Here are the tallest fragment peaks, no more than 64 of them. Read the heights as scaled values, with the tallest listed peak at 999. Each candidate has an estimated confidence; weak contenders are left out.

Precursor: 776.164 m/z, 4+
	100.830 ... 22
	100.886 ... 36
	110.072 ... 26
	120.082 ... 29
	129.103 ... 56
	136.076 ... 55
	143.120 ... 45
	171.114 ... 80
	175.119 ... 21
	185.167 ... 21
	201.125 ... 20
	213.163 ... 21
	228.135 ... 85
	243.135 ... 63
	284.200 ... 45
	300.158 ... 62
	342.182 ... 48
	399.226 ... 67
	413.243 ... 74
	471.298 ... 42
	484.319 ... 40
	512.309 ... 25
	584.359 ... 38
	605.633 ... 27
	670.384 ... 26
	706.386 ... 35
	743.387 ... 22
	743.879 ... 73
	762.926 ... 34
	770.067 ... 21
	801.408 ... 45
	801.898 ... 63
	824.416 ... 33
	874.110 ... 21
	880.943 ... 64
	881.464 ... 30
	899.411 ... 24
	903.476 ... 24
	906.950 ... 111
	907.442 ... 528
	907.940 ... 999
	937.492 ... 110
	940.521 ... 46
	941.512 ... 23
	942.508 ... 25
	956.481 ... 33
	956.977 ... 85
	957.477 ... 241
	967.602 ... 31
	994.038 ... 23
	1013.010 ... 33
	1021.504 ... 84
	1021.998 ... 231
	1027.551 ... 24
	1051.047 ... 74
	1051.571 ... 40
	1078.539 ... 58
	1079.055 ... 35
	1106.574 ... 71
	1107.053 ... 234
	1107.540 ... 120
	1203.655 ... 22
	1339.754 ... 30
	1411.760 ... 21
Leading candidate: LNNVPAHAGLAAVDAYIGATELPKEDPLNK
Probability correct: 0.90
Also possible: none close
Modified residues: none
Elemental formula: C138H221N37O44
Calculated mass: 3100.6193 Da
Share of listed intensity explained: 11%
Protein match: Homocysteine biosynthesis enzyme sulfur-incorporation domain-containing protein (C3Y92_19940, A0A4P6HRB6)
Marked peaks: 471.298 = y4; 940.521 = y8; 1411.760 = y13; 706.386 = y13++; 762.926 = y14++; 937.492 = y17++; 228.135 = b2; 342.182 = b3; 129.103 = y1-H2O; 110.072 = Imm-H; 136.076 = Imm-Y

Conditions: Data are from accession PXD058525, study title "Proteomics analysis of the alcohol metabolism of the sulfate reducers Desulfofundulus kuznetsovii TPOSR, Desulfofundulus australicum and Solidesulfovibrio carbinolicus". The sample: material: cells; genotype: wild type; treatment: electron donor: methanol; dose: 20 mM; medium: sulfate basal medium with cobalt and vitamin B12; time: mid-exponential phase. Enzyme used for proteolysis: trypsin. Instrument = Orbitrap Exploris 480; fragmentation = HCD.